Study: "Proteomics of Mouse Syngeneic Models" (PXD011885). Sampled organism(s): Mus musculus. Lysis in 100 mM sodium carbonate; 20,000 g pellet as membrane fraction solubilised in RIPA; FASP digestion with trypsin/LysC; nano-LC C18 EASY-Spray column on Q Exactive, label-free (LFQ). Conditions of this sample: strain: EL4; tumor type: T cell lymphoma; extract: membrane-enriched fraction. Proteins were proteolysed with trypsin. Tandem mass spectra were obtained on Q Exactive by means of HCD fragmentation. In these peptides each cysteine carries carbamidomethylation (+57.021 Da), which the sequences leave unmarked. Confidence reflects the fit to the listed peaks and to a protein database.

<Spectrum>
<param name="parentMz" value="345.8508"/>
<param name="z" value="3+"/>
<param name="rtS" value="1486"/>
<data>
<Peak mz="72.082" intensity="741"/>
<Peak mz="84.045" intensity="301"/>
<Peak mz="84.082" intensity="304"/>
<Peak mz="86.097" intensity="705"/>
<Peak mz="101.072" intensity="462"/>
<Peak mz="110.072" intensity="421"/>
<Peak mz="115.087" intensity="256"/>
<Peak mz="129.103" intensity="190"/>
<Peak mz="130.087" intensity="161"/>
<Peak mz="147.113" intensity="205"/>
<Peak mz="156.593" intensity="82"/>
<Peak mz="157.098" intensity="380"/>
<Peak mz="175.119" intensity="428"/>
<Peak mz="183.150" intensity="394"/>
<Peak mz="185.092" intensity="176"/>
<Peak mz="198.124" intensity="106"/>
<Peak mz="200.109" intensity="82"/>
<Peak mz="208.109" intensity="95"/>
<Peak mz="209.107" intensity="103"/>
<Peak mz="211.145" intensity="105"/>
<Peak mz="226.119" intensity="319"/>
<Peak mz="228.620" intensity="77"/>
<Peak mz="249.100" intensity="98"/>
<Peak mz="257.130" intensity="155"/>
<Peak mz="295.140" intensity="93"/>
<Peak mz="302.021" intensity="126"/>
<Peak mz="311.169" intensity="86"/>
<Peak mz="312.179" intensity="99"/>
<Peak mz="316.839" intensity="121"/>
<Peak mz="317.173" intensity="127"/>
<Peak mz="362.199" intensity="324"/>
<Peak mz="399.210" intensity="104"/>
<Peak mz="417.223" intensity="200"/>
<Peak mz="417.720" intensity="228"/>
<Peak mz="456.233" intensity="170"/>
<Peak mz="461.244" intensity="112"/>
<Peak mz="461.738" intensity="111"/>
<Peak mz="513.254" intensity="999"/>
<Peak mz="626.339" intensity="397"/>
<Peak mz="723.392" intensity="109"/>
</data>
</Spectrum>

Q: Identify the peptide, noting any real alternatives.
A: SPQPLGGSHR
Match confidence: almost certain

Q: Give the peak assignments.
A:
m/z 175.119: y1
m/z 312.179: y2
m/z 156.593: y2 2+
m/z 399.210: y3
m/z 200.109: y3 2+
m/z 456.233: y4
m/z 228.620: y4 2+
m/z 513.254: y5
m/z 257.130: y5 2+
m/z 626.339: y6
m/z 723.392: y7
m/z 362.199: y7 2+
m/z 316.839: y9 3+
m/z 185.092: b2
m/z 417.223: y8-H2O 2+
m/z 295.140: b3-H2O
m/z 157.098: a2
m/z 183.150: PL-CO internal
m/z 198.124: PQ-CO internal
m/z 211.145: PL internal
m/z 226.119: PQ internal
m/z 84.045: immonium Q-NH3
m/z 86.097: immonium L/I
m/z 101.072: immonium Q
m/z 110.072: immonium H
m/z 317.173: y9 3+ isotope